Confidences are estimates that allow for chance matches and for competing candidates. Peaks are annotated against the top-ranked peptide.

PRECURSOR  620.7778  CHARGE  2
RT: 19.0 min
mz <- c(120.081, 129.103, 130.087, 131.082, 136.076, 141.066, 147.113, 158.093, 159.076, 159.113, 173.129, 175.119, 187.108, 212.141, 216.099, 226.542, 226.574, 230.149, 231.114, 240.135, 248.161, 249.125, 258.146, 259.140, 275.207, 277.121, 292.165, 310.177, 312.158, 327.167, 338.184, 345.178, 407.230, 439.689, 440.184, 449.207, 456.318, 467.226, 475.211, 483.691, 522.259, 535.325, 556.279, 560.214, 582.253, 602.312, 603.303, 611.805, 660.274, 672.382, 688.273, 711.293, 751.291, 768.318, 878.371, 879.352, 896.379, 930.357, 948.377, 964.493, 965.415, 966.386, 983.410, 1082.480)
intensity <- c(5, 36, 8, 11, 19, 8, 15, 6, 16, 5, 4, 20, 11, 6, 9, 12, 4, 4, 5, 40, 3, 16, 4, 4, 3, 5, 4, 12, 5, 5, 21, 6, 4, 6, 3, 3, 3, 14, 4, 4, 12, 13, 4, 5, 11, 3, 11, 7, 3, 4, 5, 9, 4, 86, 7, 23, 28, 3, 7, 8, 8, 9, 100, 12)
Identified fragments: 175.12 is y1 +R, 338.18 is y2 +Y, 467.23 is y3 +E, 582.25 is y4 +D, 711.29 is y5 +E, 768.32 is y6 +G, 896.38 is y7 +Q, 983.41 is y8 +S, 1082.48 is y9 +V, 159.08 is b2 +GT, 258.15 is b3 +V, 345.18 is b4 +S, 158.09 is y1-NH3, 751.29 is y6-NH3, 878.37 is y7-H2O, 879.35 is y7-NH3, 439.69 is y7-H2O++, 440.18 is y7-NH3++, 966.39 is y8-NH3, 483.69 is y8-NH3++, 141.07 is b2-H2O, 240.14 is b3-H2O, 327.17 is b4-H2O, 131.08 is a2, 230.15 is a3, 159.11 is VS-CO internal, 187.11 is VS internal, 216.10 is SQ internal, 136.08 is immonium Y
Candidates:
  GTVSQGEDEYR	99%
Modifications: none
Theoretical neutral mass: 1239.5368 Da
Precursor mass error: +3.5 ppm
Matched intensity: 66%
Bonds covered: 9 of 10
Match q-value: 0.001
Source protein: DUF3798 domain-containing protein (Ferpe_1690, H9UE05)
Species: Fervidobacterium pennivorans
Precursor neutral mass: 1239.541 Da
Cleavage: one end was not made by the enzyme

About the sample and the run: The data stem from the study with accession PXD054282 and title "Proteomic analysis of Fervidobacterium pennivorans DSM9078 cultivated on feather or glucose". The sample was obtained from Fervidobacterium pennivorans DSM 9078. The sample: strain: DSM 9078; genome: CP003260. Digestion protease: trypsin. The instrument used was Orbitrap Exploris 480.